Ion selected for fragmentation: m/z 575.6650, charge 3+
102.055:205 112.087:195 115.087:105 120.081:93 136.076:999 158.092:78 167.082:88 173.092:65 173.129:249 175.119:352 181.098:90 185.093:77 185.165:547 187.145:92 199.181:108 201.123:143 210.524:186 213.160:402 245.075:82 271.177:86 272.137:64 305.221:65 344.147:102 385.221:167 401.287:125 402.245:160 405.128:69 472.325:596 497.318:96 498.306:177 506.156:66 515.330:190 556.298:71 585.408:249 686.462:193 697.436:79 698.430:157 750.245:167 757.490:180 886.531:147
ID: VLVDEPSVEATIAILR (0.99)
Modified residues: none
Theoretical neutral mass: 1723.9720 Da
Organism: Cupriavidus necator
Observed mass: 1723.973 Da
Order not shown by the fragments: V1-L2, V3-E5, P6-V8
Marked peaks:
102.055 205 imm(E)
112.087 195 imm(R-NH3)
115.087 105 ?
120.081 93 ?
136.076 999 ?
158.092 78 y1-NH3
167.082 88 PS-H2O internal
173.092 65 AT internal
173.129 249 ?
175.119 352 y1
181.098 90 ?
185.093 77 PS internal
185.165 547 a2
187.145 92 ?
199.181 108 ?
201.123 143 ?
210.524 186 ?
213.160 402 b2
245.075 82 DE internal
271.177 86 y2-NH3
272.137 64 ?
305.221 65 ?
344.147 102 VDE internal
385.221 167 ?
401.287 125 y3
402.245 160 ?
405.128 69 ?
472.325 596 y4
497.318 96 ?
498.306 177 ?
506.156 66 ?
515.330 190 ?
556.298 71 b5
585.408 249 y5
686.462 193 y6
697.436 79 ?
698.430 157 ?
750.245 167 ?
757.490 180 y7
886.531 147 y8

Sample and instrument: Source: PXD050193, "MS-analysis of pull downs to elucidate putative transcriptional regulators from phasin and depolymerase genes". The material is from Cupriavidus necator H16. Experimental condition: strain: Re2058/pCB113 (derived from H16); material: promoter pull-down eluate from crude protein extract; medium: mineral salts medium with canola oil and urea; treatment: promoter DNA pull-down. Digestion: trypsin. Spectrometer: Q Exactive HF. Peaks come from MaxQuant's processed lists, in which most multiply charged fragments are given as 1+.